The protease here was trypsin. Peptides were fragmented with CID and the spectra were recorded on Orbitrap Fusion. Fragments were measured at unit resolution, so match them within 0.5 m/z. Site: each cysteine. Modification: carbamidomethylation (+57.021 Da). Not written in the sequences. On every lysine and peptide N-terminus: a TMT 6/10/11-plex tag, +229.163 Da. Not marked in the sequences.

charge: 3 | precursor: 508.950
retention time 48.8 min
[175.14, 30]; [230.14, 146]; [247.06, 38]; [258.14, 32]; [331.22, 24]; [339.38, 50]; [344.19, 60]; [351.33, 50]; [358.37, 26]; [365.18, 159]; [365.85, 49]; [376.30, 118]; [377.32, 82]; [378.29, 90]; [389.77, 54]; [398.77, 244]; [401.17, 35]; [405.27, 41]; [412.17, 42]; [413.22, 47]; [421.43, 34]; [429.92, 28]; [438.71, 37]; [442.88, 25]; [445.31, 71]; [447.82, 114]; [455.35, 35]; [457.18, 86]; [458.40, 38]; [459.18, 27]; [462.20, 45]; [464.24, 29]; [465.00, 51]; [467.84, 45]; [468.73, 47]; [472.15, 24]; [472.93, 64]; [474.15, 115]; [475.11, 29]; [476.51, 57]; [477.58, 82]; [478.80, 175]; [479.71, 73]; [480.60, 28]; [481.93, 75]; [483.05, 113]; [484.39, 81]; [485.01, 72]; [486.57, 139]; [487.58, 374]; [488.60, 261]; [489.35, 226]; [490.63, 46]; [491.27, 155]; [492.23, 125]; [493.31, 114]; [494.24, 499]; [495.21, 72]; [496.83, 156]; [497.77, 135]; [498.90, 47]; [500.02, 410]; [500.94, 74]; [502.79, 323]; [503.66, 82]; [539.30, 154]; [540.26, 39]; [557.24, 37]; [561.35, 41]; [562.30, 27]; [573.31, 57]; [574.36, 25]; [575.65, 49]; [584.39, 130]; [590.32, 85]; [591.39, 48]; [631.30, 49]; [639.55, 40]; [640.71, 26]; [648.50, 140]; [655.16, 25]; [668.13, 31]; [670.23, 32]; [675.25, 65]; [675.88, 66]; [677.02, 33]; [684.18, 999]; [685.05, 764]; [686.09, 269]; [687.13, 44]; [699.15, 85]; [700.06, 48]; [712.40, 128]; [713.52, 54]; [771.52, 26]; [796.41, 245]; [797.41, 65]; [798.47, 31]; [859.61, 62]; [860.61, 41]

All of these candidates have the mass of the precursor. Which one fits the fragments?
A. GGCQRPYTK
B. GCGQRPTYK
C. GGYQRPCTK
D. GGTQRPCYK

D fits best. b and y ions matched in the spectrum: 7 for A, 7 for B, 6 for C and 13 for D.

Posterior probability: 99%
What each peak is: 344.19 = b2 | 365.18 = b5^2+ | 376.30 = y1 | 398.77 = y4^2+ | 445.31 = b3 | 494.24 = b7^2+ | 539.30 = y2 | 540.26 = y2 M+1 | 573.31 = b4 | 574.36 = b4 M+1 | 699.15 = y3 | 700.06 = y3 M+1 | 796.41 = y4 | 797.41 = y4 M+1